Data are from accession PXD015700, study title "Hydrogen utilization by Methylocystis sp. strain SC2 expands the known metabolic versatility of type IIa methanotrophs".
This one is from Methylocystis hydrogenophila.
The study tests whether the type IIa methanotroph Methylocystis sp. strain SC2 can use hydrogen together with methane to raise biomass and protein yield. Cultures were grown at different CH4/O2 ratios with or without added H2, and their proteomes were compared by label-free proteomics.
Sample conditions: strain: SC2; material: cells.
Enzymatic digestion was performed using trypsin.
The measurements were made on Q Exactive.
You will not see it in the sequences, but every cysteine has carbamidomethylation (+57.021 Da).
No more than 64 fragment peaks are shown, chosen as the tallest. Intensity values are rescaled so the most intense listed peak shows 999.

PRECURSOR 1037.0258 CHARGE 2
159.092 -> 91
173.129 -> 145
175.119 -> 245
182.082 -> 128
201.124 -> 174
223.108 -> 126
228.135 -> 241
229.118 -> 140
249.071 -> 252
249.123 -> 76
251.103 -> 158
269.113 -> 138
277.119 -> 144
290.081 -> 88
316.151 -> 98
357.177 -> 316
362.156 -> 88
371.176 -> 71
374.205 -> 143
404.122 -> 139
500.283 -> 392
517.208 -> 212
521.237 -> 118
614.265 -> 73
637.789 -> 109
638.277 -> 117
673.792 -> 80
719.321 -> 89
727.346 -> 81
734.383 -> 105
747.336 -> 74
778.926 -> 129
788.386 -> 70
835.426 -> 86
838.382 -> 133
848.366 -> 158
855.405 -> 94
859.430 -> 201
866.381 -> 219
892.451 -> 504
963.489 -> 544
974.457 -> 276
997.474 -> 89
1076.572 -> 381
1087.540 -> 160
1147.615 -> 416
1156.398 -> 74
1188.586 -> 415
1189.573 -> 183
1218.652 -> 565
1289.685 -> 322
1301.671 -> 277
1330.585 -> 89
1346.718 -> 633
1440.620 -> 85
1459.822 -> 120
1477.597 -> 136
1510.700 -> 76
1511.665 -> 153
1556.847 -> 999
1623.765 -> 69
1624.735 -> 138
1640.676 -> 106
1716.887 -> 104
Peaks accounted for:
mz,ion
175.119,y1
201.124,int(ID-CO)
228.135,b2
229.118,int(ID)
290.081,int(EC)
357.177,b3
371.176,int(CPL)
404.122,int(NEC)
500.283,y4
517.208,b4
614.265,b5
727.346,b6
734.383,y6
778.926,y16²⁺
835.426,y7
838.382,b8-NH3
855.405,b8
892.451,y8
963.489,y9
997.474,b10
1076.572,y10
1147.615,y11
1218.652,y12
1289.685,y13
1346.718,y14
1556.847,y16
1716.887,y17
Peptide call: LNECPLGAAALAGTSFPIDR (very strong, 99%)
Modified residues: only the fixed ones
Elemental formula: C90H145N25O29S
Theoretical neutral mass: 2072.0361 Da
Precursor error: +0.5 ppm
Matched intensity: 58%
Bonds covered: 15 of 19
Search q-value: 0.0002
Order taken from the database: L1-N2, S15-F16, P17-D19